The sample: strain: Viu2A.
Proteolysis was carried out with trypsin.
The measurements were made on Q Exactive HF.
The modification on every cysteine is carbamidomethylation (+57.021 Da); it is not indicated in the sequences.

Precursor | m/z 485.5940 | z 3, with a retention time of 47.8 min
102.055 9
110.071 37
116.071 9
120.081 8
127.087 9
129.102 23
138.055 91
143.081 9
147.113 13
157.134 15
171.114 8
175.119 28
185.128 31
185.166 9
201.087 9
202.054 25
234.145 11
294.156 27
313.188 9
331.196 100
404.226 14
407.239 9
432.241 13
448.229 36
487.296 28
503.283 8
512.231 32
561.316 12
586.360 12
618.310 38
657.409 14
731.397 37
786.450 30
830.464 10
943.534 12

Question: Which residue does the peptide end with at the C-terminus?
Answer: That is lysine (K).

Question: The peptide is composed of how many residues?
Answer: Residues: 14.

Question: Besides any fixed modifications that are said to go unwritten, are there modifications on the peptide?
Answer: Yes, as follows: oxidation on M2.

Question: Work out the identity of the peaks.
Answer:
147.11  y1 +K
234.15  y2 +S
331.20  y3 +P
432.24  y4 +T
503.28  y5 +A
618.31  y6 +D
731.40  y7 +L
830.46  y8 +V
943.53  y9 +L
512.23  b5
129.10  y1-H2O
313.19  y3-H2O
448.23  b5-CH4SO
561.32  b6-CH4SO
294.16  VGH internal
407.24  VGHL internal
110.07  imm H

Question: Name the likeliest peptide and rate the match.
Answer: AM[Oxidation]VGHLVLDATPSK [almost certain, 99%]

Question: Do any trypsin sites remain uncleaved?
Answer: None present.

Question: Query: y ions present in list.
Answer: y1, y2, y3, y4, y5, y6, y7, y8 and y9.

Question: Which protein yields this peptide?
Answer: L-glutamate gamma-semialdehyde dehydrogenase (MLI01_22490, A0A4Y4BAM9, Microbacterium maritypicum), residues 114 to 127 (other genes whose proteins hold it: 3).

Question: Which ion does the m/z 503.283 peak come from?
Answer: At m/z 503.283: y5, corresponding to the last 5 residues (ATPSK), charge 1+.